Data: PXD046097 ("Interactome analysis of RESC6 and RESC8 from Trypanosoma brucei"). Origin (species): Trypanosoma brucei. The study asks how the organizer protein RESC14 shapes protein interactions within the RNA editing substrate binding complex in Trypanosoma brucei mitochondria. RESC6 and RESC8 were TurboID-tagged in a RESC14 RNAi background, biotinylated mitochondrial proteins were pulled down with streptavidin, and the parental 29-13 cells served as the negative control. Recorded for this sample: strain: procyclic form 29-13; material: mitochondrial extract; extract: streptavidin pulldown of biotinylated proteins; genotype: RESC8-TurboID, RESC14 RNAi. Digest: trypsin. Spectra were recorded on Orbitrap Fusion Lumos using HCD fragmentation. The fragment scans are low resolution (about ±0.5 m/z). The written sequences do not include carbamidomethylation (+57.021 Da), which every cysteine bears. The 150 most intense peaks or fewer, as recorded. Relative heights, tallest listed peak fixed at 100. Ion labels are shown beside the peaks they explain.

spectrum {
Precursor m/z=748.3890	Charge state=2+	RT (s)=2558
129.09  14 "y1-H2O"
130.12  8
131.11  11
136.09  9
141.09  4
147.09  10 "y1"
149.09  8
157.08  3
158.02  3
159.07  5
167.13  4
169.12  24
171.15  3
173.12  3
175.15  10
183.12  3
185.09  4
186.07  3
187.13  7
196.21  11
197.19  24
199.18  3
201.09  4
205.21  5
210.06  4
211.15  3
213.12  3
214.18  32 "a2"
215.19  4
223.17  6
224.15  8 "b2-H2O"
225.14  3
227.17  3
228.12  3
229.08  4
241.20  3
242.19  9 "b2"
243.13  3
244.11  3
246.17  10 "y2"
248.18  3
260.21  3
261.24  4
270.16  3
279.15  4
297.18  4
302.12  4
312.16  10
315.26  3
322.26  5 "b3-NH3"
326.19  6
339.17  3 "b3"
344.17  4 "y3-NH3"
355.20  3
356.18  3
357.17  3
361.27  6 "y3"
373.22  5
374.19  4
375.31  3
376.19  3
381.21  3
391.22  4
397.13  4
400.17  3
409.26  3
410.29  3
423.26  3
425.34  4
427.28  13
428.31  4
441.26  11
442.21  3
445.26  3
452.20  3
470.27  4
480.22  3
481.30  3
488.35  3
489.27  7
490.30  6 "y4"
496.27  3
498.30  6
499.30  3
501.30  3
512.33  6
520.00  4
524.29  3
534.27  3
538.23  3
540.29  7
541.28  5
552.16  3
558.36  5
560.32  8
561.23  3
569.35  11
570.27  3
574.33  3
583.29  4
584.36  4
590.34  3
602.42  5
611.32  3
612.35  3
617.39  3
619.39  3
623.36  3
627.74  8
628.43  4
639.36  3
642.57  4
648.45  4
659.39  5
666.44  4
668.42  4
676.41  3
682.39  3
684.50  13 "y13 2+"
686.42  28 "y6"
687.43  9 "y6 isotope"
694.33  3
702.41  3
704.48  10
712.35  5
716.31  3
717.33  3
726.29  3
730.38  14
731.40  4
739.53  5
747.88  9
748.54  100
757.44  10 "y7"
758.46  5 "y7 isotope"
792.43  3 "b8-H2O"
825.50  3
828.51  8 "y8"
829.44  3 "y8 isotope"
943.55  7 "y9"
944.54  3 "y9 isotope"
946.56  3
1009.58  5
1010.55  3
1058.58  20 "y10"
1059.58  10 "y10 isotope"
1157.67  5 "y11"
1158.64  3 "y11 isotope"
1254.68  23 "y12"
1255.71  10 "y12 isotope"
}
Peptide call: QLPVDDAAPVEDVK (prob. 0.99)
Modified residues: none; Share of listed intensity explained: 28%; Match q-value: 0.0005; Organism: Trypanosoma brucei; Precursor neutral mass: 1494.763 Da